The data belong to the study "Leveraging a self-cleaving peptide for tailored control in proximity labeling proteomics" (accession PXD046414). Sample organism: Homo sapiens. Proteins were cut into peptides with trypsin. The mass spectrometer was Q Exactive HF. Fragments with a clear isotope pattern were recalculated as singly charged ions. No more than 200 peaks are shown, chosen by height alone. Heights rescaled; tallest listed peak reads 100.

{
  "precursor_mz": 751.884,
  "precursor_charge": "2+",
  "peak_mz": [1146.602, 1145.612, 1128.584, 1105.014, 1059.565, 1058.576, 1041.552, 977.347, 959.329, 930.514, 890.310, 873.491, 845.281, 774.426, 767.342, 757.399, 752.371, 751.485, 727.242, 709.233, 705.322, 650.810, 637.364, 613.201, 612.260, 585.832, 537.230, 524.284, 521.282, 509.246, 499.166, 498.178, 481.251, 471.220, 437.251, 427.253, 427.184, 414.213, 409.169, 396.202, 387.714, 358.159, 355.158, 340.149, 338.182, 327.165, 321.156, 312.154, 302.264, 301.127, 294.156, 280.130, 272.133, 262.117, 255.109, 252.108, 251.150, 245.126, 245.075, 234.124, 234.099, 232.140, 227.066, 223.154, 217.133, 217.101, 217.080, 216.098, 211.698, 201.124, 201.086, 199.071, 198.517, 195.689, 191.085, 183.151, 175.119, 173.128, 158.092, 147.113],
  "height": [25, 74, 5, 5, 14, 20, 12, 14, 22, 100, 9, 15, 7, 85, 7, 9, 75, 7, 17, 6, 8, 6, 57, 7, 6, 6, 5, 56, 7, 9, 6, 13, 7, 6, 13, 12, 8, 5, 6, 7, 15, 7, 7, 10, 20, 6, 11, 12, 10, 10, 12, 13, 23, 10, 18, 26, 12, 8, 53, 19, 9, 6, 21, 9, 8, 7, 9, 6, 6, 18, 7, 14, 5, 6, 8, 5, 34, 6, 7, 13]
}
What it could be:
1. EDISQGVHISVYR (confidence 99%)
Modifications: none
Formula: C65H103N19O22
Share of listed intensity explained: 56%
Bonds covered: 11 of 12
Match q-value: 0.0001
Protein match: U4/U6 small nuclear ribonucleoprotein Prp3 (PRPF3, O43395)
Protein's organism: Homo sapiens
Peak labels: 158.09: y1-NH3; 173.13: internal IS-CO; 175.12: y1; 201.12: internal IS; 216.10: internal SQ; 217.08: a2; 223.15: internal HI-CO; 227.07: b2-H2O; 245.08: b2; 251.15: internal HI; 294.16: internal GVH; 321.16: y2-NH3; 338.18: y2; 340.15: b3-H2O; 358.16: b3; 387.71: y6(2+); 427.18: b4-H2O; 437.25: y3; 521.28: y9-NH3(2+); 524.28: y4; 612.26: b6-H2O; 637.36: y5; 757.40: y6-NH3; 774.43: y6; 873.49: y7; 930.51: y8; 1041.55: y9-NH3; 1058.58: y9; 1128.58: y10-NH3; 1145.61: y10